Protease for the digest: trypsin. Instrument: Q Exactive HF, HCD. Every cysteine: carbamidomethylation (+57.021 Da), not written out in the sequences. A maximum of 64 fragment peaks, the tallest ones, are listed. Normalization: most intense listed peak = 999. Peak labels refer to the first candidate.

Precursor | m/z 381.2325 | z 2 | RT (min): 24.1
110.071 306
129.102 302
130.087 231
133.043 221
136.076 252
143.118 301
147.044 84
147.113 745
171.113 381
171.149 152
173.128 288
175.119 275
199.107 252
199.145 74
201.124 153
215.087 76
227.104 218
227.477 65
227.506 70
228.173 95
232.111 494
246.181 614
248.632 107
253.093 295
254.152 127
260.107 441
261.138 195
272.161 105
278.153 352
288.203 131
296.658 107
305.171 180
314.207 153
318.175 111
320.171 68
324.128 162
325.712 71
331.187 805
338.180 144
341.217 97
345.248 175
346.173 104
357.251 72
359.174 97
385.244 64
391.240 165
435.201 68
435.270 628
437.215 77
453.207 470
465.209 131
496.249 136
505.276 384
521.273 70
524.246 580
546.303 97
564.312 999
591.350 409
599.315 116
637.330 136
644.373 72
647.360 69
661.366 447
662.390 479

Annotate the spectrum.
129.102 y1-H2O
130.087 y1-NH3
143.118 a2
147.113 y1
171.113 b2
272.161 int. ASL
278.153 y2
314.207 int. SLL
385.244 int. ASLL
391.240 y3
591.350 y5
644.373 y6-H2O
662.390 y6

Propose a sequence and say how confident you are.
1. VASLLMK	99%
Likely interfering peptide: SLHDALCVVK [z=3] - b2 201.124, y2 246.181, b3 338.180, y3 345.248, b4 453.207, y4 505.276, b5 524.246, b6 637.330